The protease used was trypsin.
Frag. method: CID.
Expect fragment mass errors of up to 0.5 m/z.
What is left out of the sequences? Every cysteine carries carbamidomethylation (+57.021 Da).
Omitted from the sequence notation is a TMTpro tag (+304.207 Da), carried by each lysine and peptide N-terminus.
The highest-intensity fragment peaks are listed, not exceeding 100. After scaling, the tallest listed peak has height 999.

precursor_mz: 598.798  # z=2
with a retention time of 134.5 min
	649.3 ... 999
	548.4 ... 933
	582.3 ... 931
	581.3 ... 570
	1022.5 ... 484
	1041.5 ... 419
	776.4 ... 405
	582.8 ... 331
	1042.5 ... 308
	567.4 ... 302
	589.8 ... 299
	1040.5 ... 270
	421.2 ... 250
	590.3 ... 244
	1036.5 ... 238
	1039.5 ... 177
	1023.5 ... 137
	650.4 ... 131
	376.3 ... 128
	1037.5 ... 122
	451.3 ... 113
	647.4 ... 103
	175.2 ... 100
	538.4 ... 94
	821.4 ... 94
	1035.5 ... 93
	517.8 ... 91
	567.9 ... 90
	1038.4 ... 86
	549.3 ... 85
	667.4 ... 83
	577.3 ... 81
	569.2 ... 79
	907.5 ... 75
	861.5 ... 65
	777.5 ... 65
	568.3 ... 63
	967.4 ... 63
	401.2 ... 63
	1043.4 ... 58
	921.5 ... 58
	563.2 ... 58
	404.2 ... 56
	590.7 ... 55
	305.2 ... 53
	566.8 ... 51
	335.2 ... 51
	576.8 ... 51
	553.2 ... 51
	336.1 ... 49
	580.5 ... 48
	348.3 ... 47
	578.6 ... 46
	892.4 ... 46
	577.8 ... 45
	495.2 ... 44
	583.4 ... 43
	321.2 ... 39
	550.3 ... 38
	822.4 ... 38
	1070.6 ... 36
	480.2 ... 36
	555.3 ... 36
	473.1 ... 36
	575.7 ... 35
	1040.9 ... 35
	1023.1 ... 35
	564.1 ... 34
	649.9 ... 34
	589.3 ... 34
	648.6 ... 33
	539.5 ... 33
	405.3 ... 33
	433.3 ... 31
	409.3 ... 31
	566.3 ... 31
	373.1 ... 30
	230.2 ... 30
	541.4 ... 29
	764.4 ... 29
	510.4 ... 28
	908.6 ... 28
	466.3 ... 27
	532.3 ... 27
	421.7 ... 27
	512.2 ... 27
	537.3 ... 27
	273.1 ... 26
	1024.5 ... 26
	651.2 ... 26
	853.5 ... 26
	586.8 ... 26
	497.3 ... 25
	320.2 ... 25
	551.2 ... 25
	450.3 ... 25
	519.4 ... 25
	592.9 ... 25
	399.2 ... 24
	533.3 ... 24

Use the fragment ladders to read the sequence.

The 2+ precursor ion, m/z 598.798, has neutral mass 1195.581 Da.

Start at 19.018 (water plus a proton) and follow the y series from the C-terminus:
y1 175.2: +156.2 = R
y3 421.2: +246.0 = a gap, perhaps D + M, or F + V, or M(+15.99) + V
y5 649.3: +228.1 = a gap, perhaps D + L/I, or E + V, or M + P, or N + N
y6 764.4: +115.1 = D
y7 821.4: +57.0 = G
What is left from the last y ion to MH+: 375.2 = A with the terminal +304.21

Stepping through the b ions from the N-terminus, beginning from a proton (1.007):
b1 376.3: +375.3 = A with the terminal +304.21
b2 433.3: +57.0 = G
b3 548.4: +115.1 = D
b4 647.4: +99.0 = V
b5 776.4: +129.0 = E
b6 907.5: +131.1 = M
b7 1022.5: +115.0 = D
Delta (MH+ - H2O - last b): 156.1 = R

Peptide: AGDVEMDR | calculated mass: 1195.583 Da.

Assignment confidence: 99%
Peaks accounted for: 175.2 -> y1 +R, 421.2 -> y3 +MD, 649.3 -> y5 +VE, 764.4 -> y6 +D, 821.4 -> y7 +G, 376.3 -> b1 +A, 433.3 -> b2 +G, 548.4 -> b3 +D, 647.4 -> b4 +V, 776.4 -> b5 +E, 907.5 -> b6 +M, 1022.5 -> b7 +D, 273.1 -> y2-NH3, 404.2 -> y3-NH3, 532.3 -> y4-H2O, 348.3 -> a1, 589.8 -> prec-H2O 2+, 549.3 -> b3 13C, 648.6 -> b4 13C, 777.5 -> b5 13C, 822.4 -> y7 13C, 908.6 -> b6 13C